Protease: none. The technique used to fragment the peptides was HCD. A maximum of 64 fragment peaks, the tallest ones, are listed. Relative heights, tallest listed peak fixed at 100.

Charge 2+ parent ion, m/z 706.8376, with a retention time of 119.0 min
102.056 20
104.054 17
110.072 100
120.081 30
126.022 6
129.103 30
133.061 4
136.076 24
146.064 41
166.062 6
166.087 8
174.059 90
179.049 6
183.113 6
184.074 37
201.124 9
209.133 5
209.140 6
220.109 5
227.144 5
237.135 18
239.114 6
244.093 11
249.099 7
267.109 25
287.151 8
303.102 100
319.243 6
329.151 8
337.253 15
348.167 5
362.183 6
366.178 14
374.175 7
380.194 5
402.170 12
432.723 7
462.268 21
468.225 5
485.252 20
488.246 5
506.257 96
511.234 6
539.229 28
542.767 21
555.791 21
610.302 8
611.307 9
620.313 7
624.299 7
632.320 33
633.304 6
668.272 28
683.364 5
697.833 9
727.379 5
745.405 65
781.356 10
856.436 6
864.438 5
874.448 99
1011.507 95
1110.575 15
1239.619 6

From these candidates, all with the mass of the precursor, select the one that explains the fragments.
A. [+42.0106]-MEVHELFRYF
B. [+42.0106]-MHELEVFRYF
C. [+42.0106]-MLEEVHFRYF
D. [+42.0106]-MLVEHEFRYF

Best fit: A

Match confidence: 0.99
Labelled peaks: 102.056 immonium E; 104.054 immonium M; 110.072 immonium H; 120.081 immonium F; 136.076 immonium Y; 146.064 a1; 166.087 y1; 174.059 b1; 209.140 int. VH-CO; 237.135 int. VH; 239.114 int. HE-CO; 249.099 int. HE-H2O; 267.109 int. HE; 303.102 b2; 329.151 y2; 348.167 int. EVH-H2O; 362.183 int. HEL-H2O; 366.178 int. EVH; 374.175 a3; 380.194 int. HEL; 402.170 b3; 468.225 y3-NH3; 485.252 y3; 506.257 y7^2; 511.234 a4; 539.229 b4; 542.767 b8^2; 555.791 y8^2; 611.307 y9-H2O^2; 620.313 y9^2; 624.299 b9^2; 632.320 y4; 668.272 b5; 697.833 p-H2O^2; 745.405 y5; 781.356 b6; 856.436 y6-H2O; 874.448 y6; 1011.507 y7; 1110.575 y8; 1239.619 y9